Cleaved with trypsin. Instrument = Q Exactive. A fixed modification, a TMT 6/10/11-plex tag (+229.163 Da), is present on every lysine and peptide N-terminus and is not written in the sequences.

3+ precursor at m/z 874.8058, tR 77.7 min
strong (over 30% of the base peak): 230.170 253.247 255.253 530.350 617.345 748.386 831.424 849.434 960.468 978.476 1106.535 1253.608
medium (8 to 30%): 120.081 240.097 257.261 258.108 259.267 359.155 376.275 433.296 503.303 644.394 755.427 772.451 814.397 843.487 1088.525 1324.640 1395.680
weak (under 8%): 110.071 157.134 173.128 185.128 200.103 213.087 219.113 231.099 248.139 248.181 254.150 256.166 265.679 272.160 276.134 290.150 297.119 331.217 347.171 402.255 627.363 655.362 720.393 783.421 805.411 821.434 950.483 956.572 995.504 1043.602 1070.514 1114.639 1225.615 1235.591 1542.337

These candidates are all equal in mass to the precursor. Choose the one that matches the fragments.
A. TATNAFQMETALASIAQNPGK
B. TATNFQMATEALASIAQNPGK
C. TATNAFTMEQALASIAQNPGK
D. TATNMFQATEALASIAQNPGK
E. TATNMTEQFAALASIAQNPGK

E fits best. Matched ions (b and y): 16 for A, 16 for B, 16 for C, 17 for D and 21 for E.

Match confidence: near certain, 99%
Peak identities:
y1: 376.28
y2: 433.30
y3: 530.35
y3(2+): 265.68
y4: 644.39
y5: 772.45
y6: 843.49
y7: 956.57
y8: 1043.60
y9: 1114.64
b1: 331.22
b2: 402.26
b3: 503.30
b4: 617.35
b5: 748.39
b6: 849.43
b7: 978.48
b8: 1106.54
b9: 1253.61
b10: 1324.64
b11: 1395.68
y4-17: 627.36
y5-17: 755.43
b6-18: 831.42
b7-18: 960.47
b8-18: 1088.53
b9-18: 1235.59
a5: 720.39
a6: 821.43
a7: 950.48
a9: 1225.62
internal AL-28: 157.13
internal AL: 185.13
internal AQ: 200.10
internal TE-18: 213.09
internal FA: 219.11
internal TE: 231.10
internal EQ-18: 240.10
internal QF-28: 248.14
internal LAS-18: 254.15
internal AAL: 256.17
internal EQ: 258.11
internal LAS: 272.16
internal QF: 276.13
internal FAA: 290.15
internal QFA: 347.17
internal TEQ: 359.16
F immonium: 120.08
intact tag: 230.17